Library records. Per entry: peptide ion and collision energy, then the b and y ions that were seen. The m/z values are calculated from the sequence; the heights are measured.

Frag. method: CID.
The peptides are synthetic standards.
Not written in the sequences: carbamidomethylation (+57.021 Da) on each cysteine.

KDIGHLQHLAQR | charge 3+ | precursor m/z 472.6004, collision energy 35
175.119[30] = y1; 244.129[20] = b2; 303.178[20] = y2; 312.682[110] = y5(2+); 332.692[20] = b6(2+)
357.213[10] = b3; 374.215[170] = y3; 376.712[20] = y6(2+); 396.722[30] = b7(2+); 414.235[10] = b4
433.254[100] = y7(2+); 465.251[70] = b8(2+); 487.299[140] = y4; 501.783[60] = y8(2+); 521.793[100] = b9(2+)
530.294[180] = y9(2+); 551.294[50] = b5; 557.312[10] = b10(2+); 586.836[260] = y10(2+); 621.341[30] = b11(2+)
624.358[140] = y5; 644.349[1000] = y11(2+); 664.378[40] = b6; 752.416[40] = y6; 792.436[20] = b7
865.500[20] = y7

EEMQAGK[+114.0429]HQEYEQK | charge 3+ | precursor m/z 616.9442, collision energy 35
259.092[60] = b2; 275.171[190] = y2; 390.133[50] = b3; 404.214[80] = y3; 412.693[20] = y6(2+)
481.222[470] = y7(2+); 513.227[60] = b8(2+); 518.192[50] = b4; 567.277[270] = y4; 577.256[30] = b9(2+)
589.229[340] = b5; 602.291[260] = y8(2+); 630.802[1000] = y9(2+); 641.778[40] = b10(2+); 666.321[870] = y10(2+)
696.320[130] = y5; 723.309[120] = b11(2+); 730.350[240] = y11(2+); 787.831[180] = b12(2+); 795.870[610] = y12(2+)
824.378[130] = y6; 851.860[200] = b13(2+); 860.391[70] = y13(2+); 961.437[50] = y7; 1025.447[10] = b8

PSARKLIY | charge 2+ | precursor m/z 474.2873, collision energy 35
182.081[50] = y1; 185.092[10] = b2; 295.165[60] = y2; 327.208[60] = b6(2+); 383.750[1000] = b7(2+)
408.249[20] = y3; 412.230[10] = b4; 425.761[40] = y7(2+); 540.325[50] = b5; 653.409[140] = b6
763.482[30] = y6; 766.493[80] = b7; 850.515[40] = y7

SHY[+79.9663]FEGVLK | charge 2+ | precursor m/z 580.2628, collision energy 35
225.098[360] = b2; 260.197[150] = y2; 359.265[40] = y3; 372.623[10] = b5(2+); 416.287[230] = y4
468.128[160] = b3; 536.747[430] = y8(2+); 545.329[70] = y5; 615.196[40] = b4; 692.398[260] = y6
744.239[180] = b5; 801.260[80] = b6; 900.329[410] = b7; 935.427[1000] = y7; 1013.413[330] = b8

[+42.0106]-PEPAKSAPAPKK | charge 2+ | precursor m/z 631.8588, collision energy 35
269.113[40] = b2; 275.208[20] = y2; 326.669[10] = b6(2+); 366.166[50] = b3; 372.261[170] = y3
413.761[40] = y8(2+); 437.203[40] = b4; 443.298[20] = y4; 449.279[10] = y9(2+); 497.806[1000] = y10(2+)
540.350[150] = y5; 558.806[10] = b11(2+); 611.388[80] = y6; 652.330[20] = b6; 698.420[240] = y7
723.367[80] = b7; 826.515[100] = y8; 891.457[120] = b9; 897.552[50] = y9; 994.604[280] = y10
1116.605[100] = b11; 1123.647[40] = y11

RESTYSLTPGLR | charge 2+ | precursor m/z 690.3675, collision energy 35
286.151[90] = b2; 288.203[30] = y2; 328.708[40] = y6(2+); 345.224[40] = y3; 373.183[30] = b3
442.277[410] = y4; 469.733[50] = b8(2+); 474.231[50] = b4; 504.280[10] = y9(2+); 518.259[20] = b9(2+)
543.325[150] = y5; 546.770[20] = b10(2+); 603.312[40] = b11(2+); 612.317[20] = y11(2+); 637.294[180] = b5
656.409[110] = y6; 724.326[100] = b6; 743.441[170] = y7; 837.410[230] = b7; 906.504[150] = y8
938.458[1000] = b8; 1007.552[130] = y9; 1035.510[10] = b9; 1092.532[150] = b10; 1094.584[450] = y10
1205.616[540] = b11; 1223.627[480] = y11